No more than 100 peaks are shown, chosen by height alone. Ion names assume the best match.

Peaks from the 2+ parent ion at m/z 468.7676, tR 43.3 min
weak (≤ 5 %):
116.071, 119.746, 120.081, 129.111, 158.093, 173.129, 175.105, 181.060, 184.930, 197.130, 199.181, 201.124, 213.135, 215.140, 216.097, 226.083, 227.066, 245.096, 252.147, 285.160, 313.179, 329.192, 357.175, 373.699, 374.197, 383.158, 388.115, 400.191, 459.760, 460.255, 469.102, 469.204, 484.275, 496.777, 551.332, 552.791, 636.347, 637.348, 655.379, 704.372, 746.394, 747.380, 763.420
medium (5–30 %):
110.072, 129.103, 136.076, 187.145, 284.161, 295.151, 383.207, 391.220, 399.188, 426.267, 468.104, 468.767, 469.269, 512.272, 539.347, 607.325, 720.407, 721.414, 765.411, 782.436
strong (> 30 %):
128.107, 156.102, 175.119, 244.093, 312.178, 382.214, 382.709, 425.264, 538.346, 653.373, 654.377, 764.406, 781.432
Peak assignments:
  653.373 y5+
  781.432 y6+
  382.709 y6-NH3++
  128.107 a1+
  538.346 y4+
  425.264 y3+
  312.178 y2+
  175.119 y1+
  382.214 y6-H2O++
  654.377 y5+ 13C
  156.102 b1+
  764.406 y6-NH3+
  244.093 internal-QD
  399.188 b3+
  782.436 y6+ 13C
  383.207 y6-NH3++ 13C
  468.767 prec++
  284.161 b2+
  391.220 y6++
  539.347 y4+ 13C
  765.411 y6-NH3+ 13C
  295.151 y2-NH3+
  426.267 y3+ 13C
  110.072 imm. H
  469.269 prec++ 13C
  512.272 b4+
  636.347 y5-NH3+
  313.179 y2+ 13C
  763.420 y6-H2O+
  129.111 a1+ 13C
  400.191 b3+ 13C
  459.760 prec-H2O++
  655.379 y5+ 13C2
  637.348 y5-NH3+ 13C
  460.255 prec-NH3++
  216.097 internal-QD-CO
  357.175 internal-QDL
  245.096 internal-QD 13C
  484.275 a4+
  158.093 y1-NH3+
ID: (+42.01)-LQDLIHR
Match probability: 98%
Modified residues: acetylation on the N-terminus
Formula: C41H69N13O12
Theoretical neutral mass: 935.5189 Da
Mass error: +1.9 ppm
Precursor neutral mass: 935.521 Da

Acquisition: Material from Homo sapiens was analysed. The proteins had been digested by trypsin. Dissociation method: HCD.